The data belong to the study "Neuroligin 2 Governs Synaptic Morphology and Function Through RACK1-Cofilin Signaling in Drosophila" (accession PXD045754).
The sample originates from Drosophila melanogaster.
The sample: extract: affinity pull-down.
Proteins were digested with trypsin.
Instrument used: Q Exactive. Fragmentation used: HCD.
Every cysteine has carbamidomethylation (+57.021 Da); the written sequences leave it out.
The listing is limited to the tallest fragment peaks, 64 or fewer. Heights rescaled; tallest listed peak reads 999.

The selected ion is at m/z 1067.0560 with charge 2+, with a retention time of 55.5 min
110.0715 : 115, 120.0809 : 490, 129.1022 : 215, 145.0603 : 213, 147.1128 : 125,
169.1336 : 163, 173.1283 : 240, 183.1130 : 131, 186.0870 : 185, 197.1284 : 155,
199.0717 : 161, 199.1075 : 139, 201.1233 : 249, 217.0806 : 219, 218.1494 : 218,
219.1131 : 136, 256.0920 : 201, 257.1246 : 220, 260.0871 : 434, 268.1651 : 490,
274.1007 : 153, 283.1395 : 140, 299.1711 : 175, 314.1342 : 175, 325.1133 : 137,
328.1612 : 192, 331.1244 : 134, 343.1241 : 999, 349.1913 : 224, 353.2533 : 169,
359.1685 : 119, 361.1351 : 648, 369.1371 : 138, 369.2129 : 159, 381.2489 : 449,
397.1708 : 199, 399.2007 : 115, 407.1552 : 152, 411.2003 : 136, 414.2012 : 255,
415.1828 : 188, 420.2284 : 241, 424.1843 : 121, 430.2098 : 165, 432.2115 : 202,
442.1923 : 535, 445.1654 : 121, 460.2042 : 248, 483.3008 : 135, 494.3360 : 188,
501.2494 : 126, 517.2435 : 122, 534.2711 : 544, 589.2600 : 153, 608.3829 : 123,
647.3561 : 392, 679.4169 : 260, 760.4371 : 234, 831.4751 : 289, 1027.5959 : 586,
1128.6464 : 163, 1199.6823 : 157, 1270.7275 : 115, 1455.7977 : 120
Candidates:
1. SGDTVFAGGAAATPVALLNAMAK (99%)
PTMs: none; Calculated mass: 2132.0936 Da; Precursor error: +1.8 ppm; Intensity explained: 76%; Cleavages seen: 17 of 22; Precursor neutral mass: 2132.097 Da; Order not shown by the fragments: S1-G2, F6-A7, G8-A10, P14-V15
Labelled peaks:
b4-H2O 343.12
b4 361.14
y10 1027.60
y5 534.27
b5-H2O 442.19
PVA internal 268.17
immonium F 120.08
PVAL internal 381.25
b3 260.09
y6 647.36
y8 831.48
y2-NH3 201.12
b5 460.20
y4 420.23
y7 760.44
y3 349.19
AGGA internal 257.12
DT internal 217.08
y2 218.15
y1-H2O 129.10
b2 145.06
a5 432.21
GDT-H2O internal 256.09
PVALL internal 494.34
NA internal 186.09
LNA internal 299.17
LNAM internal 430.21
PV-CO internal 169.13
y11 1128.65
DT-H2O internal 199.07
ATPV internal 369.21
y12 1199.68
PV internal 197.13
b6-H2O 589.26
GDT internal 274.10
TP internal 199.11
FA internal 219.11
y1 147.11
y5-NH3 517.24
y16 1455.80
y13 1270.73